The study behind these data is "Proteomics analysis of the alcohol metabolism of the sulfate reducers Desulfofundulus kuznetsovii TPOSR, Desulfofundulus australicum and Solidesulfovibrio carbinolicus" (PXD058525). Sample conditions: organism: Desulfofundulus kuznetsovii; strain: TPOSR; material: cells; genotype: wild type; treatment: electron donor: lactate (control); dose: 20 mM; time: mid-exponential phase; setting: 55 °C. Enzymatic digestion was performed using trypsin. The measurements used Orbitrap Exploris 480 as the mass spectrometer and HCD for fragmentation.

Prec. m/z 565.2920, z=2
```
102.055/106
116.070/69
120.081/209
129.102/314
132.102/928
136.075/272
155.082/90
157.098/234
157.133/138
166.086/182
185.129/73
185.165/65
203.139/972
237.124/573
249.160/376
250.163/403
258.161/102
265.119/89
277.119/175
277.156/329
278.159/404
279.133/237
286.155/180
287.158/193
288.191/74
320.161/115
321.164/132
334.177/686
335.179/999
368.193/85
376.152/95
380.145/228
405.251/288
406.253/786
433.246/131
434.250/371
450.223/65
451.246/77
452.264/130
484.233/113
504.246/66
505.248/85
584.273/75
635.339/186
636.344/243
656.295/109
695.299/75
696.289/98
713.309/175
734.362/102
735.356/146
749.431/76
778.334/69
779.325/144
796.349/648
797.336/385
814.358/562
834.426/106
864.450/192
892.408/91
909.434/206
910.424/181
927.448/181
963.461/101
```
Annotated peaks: 102.055: immonium E, 132.102: y1, 155.082: b2, 185.129: y2-H2O, 203.139: y2, 368.193: b4, 584.273: b6, 695.299: b7-H2O, 696.289: b7-NH3, 713.309: b7, 796.349: b8-H2O, 797.336: b8-NH3, 814.358: b8, 909.434: b9-H2O, 910.424: b9-NH3, 927.448: b9
Putative peptide: GPVNTDETIAL (confidence 99%)
Modifications: none
Formula: C48H80N12O19
Calculated mass: 1128.5663 Da
Explained intensity: 31%
Cleavages seen: 7 of 10
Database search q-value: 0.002
From protein: Pyruvate kinase C-terminal domain-containing protein (SAMN02745218_02195, A0A1M5BGC8)
Observed mass: 1128.569 Da
Peptide ends: one end was not made by the enzyme
Order not shown by the fragments: G1-P2, V3-N4, T5-D6